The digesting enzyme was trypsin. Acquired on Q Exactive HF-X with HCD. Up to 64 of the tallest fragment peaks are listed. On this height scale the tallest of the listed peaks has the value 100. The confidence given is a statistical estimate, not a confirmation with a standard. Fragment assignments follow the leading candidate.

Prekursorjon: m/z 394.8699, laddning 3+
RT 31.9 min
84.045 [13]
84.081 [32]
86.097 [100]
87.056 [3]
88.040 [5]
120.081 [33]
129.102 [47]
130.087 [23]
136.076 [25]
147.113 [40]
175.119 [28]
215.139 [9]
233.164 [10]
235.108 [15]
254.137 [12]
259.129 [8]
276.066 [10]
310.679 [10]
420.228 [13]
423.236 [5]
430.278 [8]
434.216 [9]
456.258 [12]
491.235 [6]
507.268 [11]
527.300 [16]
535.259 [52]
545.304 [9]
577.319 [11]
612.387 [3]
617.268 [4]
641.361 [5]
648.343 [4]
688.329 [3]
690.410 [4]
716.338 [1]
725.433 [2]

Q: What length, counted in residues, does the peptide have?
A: Its length is 10 residues.

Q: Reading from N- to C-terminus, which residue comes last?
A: It is lysine (K).

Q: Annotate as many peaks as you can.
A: {"imm. K-NH3": 84.081, "imm. L/I": 86.097, "imm. N": 87.056, "imm. D": 88.040, "y1-H2O": 129.102, "y1-NH3": 130.087, "imm. Y": 136.076, "y1": 147.113, "int(TL)": 215.139, "b4-H2O++": 259.129, "int(DCG)": 276.066, "y4": 420.228, "b3": 434.216, "a4": 507.268, "b4": 535.259, "b5": 648.343}

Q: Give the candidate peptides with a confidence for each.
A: YRNTLDCGLK (prob. 0.99)

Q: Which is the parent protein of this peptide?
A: Tricarboxylate transport protein, mitochondrial (Slc25a1, Q8JZU2), residues 256 to 265.

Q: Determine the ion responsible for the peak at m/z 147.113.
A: The ion y1 gives the peak at m/z 147.113; it corresponds to the last residue (K), charge 1+.